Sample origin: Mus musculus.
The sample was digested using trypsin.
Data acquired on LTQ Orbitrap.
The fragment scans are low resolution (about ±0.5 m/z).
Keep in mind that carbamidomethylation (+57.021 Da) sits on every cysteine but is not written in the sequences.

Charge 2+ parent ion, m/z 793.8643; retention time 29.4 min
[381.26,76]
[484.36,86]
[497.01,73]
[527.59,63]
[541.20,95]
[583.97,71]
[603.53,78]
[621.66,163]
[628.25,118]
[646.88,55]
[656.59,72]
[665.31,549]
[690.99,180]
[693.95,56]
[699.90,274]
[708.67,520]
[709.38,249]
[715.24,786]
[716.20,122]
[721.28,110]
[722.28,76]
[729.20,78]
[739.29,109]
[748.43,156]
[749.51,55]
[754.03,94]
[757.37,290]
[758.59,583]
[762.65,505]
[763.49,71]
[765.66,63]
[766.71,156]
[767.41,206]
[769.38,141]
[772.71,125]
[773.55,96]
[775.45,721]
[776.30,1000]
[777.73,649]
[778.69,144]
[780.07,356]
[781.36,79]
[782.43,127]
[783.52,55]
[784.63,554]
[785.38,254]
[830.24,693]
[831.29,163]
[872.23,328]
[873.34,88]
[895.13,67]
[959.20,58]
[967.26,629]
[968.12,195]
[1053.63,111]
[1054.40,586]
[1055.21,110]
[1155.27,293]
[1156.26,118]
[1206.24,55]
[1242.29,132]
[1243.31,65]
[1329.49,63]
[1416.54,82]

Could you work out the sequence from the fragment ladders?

The precursor, m/z 793.8643 with charge state 2+, has neutral mass 1585.714 Da.

y ladder as read from the C-terminus, with water plus a proton (19.018) as the base:
y? 381.26: +362.24 = residues left unassigned
y? 541.20: +159.94 = C(+57.02)
y? 628.25: +87.05 = S
y? 715.24: +86.99 = S
y? 830.24: +115.00 = D
y? 967.26: +137.02 = H
y? 1054.40: +87.14 = S
y? 1155.27: +100.87 = T
y? 1242.29: +87.02 = S
y? 1329.49: +87.20 = S
y? 1416.54: +87.05 = S
MH+ exceeds the last y ion by 170.18, corresponding to possibly A + V, or G + L/I (order not shown)

b series, read from the N-terminus, beginning at a proton (1.007):
b? 757.37: +756.36 = residues left unassigned
b? 872.23: +114.86 = D
b? 959.20: +86.97 = S
b? 1206.24: +247.04 = possibly C(+57.02) + S (order not shown)
Last b -> MH+ - H2O (whole peptide): 362.47 = residues left unassigned

Together the steps give [gap 170.18]SSSTSHDSSC[gap 362.24], with each open stretch written as its mass.

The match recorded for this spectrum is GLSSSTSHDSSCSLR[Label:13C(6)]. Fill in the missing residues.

170.18: GL, 170.106 by calculation
362.24: SLR[Label:13C(6)], 362.237 by calculation
The whole peptide comes to 1585.710 Da, against 1585.714 measured.

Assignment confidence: 99%
Ions assigned: {"y3": 381.26, "y8++": 484.36, "y9++": 527.59, "y4": 541.20, "y11++": 621.66, "y5": 628.25, "y12++": 665.31, "y13-H2O++": 699.90, "y13++": 708.67, "y6": 715.24, "y6 iso1": 716.20, "a8": 729.20, "b8-H2O": 739.29, "b8": 757.37, "precursor-H2O++": 784.63, "y7": 830.24, "y7 iso1": 831.29, "b9": 872.23, "b9 iso1": 873.34, "b10": 959.20, "y8": 967.26, "y8 iso1": 968.12, "y9": 1054.40, "y9 iso1": 1055.21, "y10": 1155.27, "y10 iso1": 1156.26, "b12": 1206.24, "y11": 1242.29, "y11 iso1": 1243.31, "y12": 1329.49, "y13": 1416.54}